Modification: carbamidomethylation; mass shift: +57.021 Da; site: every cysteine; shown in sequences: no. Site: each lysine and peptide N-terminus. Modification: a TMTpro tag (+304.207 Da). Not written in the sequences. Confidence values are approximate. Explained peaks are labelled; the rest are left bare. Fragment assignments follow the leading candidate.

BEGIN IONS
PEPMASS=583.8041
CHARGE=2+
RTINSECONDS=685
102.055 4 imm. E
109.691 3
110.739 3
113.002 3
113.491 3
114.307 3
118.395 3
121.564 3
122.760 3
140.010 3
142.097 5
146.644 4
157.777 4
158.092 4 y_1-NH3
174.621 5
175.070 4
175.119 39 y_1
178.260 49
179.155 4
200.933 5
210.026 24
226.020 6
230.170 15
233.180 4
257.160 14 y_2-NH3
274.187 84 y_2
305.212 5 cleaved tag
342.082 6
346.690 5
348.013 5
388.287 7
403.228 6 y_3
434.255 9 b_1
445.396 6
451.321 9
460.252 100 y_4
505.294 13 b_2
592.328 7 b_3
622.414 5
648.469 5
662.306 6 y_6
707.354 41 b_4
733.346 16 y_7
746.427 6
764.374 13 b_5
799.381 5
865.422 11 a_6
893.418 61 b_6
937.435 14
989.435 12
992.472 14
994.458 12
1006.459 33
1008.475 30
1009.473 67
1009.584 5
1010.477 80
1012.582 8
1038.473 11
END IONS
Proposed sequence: EASDGEVR
How sure: 99%
PTMs: only the fixed ones | Chemical formula: C41[13C]7H80N12[15N]2O19 | Calculated mass: 1165.5900 Da | Error: +3.1 ppm | Share of listed intensity explained: 46% | Bond coverage: 7 of 7 | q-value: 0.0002 | Organism: Mus musculus

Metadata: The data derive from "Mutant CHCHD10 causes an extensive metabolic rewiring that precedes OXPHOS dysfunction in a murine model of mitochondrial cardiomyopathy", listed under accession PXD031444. Organism of origin: Mus musculus. Heart tissue was minced, homogenized and lysed in 9 M urea, 50 mM Tris pH 8 with phosphatase and protease inhibitors. LC-MS/MS was run on an Orbitrap Fusion Lumos. Conditions of this sample: material: heart. Protein digestion was performed with trypsin. Instrument: Orbitrap Fusion Lumos; fragmentation: HCD.